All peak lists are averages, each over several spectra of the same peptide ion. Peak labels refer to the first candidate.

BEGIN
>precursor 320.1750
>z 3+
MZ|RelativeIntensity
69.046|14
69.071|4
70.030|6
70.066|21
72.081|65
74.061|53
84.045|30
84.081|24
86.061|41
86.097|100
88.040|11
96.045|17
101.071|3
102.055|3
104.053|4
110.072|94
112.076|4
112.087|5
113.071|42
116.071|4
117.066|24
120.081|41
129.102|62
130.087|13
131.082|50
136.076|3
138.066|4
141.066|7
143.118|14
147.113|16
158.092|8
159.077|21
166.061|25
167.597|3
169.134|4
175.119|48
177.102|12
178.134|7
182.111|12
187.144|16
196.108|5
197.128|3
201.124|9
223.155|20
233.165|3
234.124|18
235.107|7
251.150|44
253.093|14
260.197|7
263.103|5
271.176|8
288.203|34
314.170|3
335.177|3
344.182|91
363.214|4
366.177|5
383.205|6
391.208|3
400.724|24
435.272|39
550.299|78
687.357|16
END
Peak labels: y(1) at 175.119 | y(2) at 288.203 | y(3) at 435.272 | y(4) at 550.299 | y(5) at 687.357 | y(5)^2 at 344.182 | y(6)^2 at 400.724 | b(2) at 159.077 | y(1)-NH3 at 158.092 | y(2)-NH3 at 271.176 | y(5)-H2O^2 at 335.177 | b(2)-H2O at 141.066 | b(4)-H2O at 391.208 | b(4)-H2O^2 at 196.108 | a(2) at 131.082 | parent-H2O^3 at 314.170 | int. LH-CO at 223.155 | int. DF-CO at 235.107 | int. LH at 251.150 | int. HD at 253.093 | int. DF at 263.103 | int. LHD at 366.177 | imm(T) at 74.061 | imm(L/I) at 86.097 | imm(D) at 88.040 | imm(H) at 110.072 | imm(R-NH3) at 112.087 | imm(F) at 120.081
ID: GTLHDFLR
Probability: 0.99
Modifications: none
Intensity explained: 60%
Cleavages seen: 6 of 7
From protein: Phenylalanine--tRNA ligase alpha subunit (pheS, P08312)

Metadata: This sample is of Escherichia coli origin. The technique used to fragment the peptides was HCD.